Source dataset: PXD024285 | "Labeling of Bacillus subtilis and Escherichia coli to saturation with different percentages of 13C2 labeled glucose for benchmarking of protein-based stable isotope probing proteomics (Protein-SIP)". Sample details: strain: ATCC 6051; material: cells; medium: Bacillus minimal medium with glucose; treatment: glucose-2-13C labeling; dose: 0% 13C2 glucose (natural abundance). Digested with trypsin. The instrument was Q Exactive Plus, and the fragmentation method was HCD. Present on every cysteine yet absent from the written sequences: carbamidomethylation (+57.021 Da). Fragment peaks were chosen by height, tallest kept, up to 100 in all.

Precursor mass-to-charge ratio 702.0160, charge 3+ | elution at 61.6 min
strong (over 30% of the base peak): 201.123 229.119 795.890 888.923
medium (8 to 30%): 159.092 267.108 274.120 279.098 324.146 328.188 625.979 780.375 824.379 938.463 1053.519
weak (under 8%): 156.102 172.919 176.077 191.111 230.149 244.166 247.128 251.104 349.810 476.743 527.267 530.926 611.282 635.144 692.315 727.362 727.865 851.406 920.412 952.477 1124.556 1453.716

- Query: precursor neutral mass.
  Using (m/z − 1.00728) × 3, the mass is 2103.026 Da.

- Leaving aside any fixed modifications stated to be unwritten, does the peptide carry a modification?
  No, there is none to report.

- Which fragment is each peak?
    824.379 y6
  952.477 y7
  476.743 y7^2
  1053.519 y8
  527.267 y8^2
  1453.716 y12
  727.362 y12^2
  795.890 y13^2
  888.923 y14^2
  938.463 y15^2
  625.979 y15^3
  229.119 b2
  328.188 b3
  780.375 b6
  851.406 b7
  920.412 b8-H2O
  201.123 a2
  230.149 int. TK
  267.108 int. HE
  324.146 int. WH
  159.092 immonium W
  727.865 y12^2 iso1

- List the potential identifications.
  DIVWHEASITKEEYQQK
Match probability: 99%